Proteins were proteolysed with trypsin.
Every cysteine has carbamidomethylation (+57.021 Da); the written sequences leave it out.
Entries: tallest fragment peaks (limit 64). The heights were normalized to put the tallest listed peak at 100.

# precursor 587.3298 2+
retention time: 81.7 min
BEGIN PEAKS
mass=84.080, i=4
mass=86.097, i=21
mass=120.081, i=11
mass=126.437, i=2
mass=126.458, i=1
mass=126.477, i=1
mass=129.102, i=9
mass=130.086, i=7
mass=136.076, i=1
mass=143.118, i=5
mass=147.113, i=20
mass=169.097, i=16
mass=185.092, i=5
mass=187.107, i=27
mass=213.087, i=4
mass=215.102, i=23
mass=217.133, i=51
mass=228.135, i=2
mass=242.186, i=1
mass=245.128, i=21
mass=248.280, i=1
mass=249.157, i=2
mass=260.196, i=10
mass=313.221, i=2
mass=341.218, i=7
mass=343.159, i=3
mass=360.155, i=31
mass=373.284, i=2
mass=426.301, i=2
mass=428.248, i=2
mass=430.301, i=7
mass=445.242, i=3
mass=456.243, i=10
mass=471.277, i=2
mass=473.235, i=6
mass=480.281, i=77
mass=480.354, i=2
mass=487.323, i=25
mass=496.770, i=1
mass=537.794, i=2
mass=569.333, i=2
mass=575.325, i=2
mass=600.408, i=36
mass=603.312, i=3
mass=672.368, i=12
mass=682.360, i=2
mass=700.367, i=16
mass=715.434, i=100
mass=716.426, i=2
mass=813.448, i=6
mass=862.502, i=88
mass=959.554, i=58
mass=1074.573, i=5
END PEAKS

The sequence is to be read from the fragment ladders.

Precursor at m/z 587.3298 and 2+, hence neutral mass 1172.645 Da.

y ladder, read from the C-terminal end, beginning with water plus a proton (19.018):
y1 147.113: +128.095 = K
y2 260.196: +113.083 = L/I
y3 373.284: +113.088 = L/I
y4 430.301: +57.017 = G
y5 487.323: +57.022 = G
y6 600.408: +113.085 = L/I
y7 715.434: +115.026 = D
y8 862.502: +147.068 = F
y9 959.554: +97.052 = P
y10 1074.573: +115.019 = D
Subtract the last y ion from the whole peptide (MH+): 99.08 = V

The spectrum is assigned to VDPFDLGGLIK, calculated mass 1172.644 Da. The ladders do not distinguish L from I.

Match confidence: 0.99
Peak identities:
147.113  y1
260.196  y2
373.284  y3
430.301  y4
487.323  y5
600.408  y6
715.434  y7
862.502  y8
959.554  y9
480.281  y9++
1074.573  y10
537.794  y10++
215.102  b2
129.102  y1-H2O
130.086  y1-NH3
242.186  y2-H2O
471.277  y9-H2O++
187.107  a2
185.092  internal-DP-CO
213.087  internal-DP
217.133  internal-PF-CO
228.135  internal-LGG
245.128  internal-PF
341.218  internal-LGGL
343.159  internal-DLGG
360.155  internal-DPF
473.235  internal-PFDL
84.080  immonium K-NH3
86.097  immonium L/I
120.081  immonium F